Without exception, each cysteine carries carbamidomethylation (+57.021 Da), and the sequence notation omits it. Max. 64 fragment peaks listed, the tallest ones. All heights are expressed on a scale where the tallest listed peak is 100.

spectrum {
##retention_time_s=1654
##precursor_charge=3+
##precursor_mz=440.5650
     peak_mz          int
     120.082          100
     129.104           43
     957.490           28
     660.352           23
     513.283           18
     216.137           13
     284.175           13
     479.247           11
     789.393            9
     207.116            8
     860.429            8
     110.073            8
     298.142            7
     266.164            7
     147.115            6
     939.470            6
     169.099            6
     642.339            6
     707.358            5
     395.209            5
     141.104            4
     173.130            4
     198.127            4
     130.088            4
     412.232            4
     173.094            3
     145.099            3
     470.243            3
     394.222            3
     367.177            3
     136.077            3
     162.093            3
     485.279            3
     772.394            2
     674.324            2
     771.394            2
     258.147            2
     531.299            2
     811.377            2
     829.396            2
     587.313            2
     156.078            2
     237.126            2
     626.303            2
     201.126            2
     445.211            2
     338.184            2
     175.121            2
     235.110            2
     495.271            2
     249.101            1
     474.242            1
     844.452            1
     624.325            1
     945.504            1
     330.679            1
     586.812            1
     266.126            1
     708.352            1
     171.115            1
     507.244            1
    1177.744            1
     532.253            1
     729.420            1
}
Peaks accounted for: 147.12 is y1 +K; 284.18 is y2 +H; 412.23 is y3 +Q; 513.28 is y4 +T; 660.35 is y5 +F; 330.68 is y5++; 789.39 is y6 +E; 860.43 is y7 +A; 957.49 is y8 +P; 479.25 is y8++; 586.81 is y10++ +SK; 235.11 is b2 +FS; 531.30 is b5 +KPA; 129.10 is y1-H2O; 130.09 is y1-NH3; 266.16 is y2-H2O; 394.22 is y3-H2O; 395.21 is y3-NH3; 495.27 is y4-H2O; 642.34 is y5-H2O; 771.39 is y6-H2O; 939.47 is y8-H2O; 470.24 is y8-H2O++; 207.12 is a2; 141.10 is internal-PA-CO; 169.10 is internal-PA; 198.13 is internal-SK-H2O; 216.14 is internal-SK; 266.13 is internal-QH; 298.14 is internal-PAE; 367.18 is internal-TQH; 445.21 is internal-PAEF; 674.32 is internal-PAEFTQ; 110.07 is imm(H); 120.08 is imm(F); 587.31 is y10++ isotope
Possible peptides: {"FSKPAEFTQHK": "very high"}
PTMs: none
Chemical formula: C61H90N16O17
Theoretical neutral mass: 1318.6670 Da
Error: +4.7 ppm
Intensity explained: 87%
Species: Homo sapiens
Residues whose order the peaks leave open: none

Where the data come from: The sample was prepared from Homo sapiens. The peptide ions were fragmented by HCD.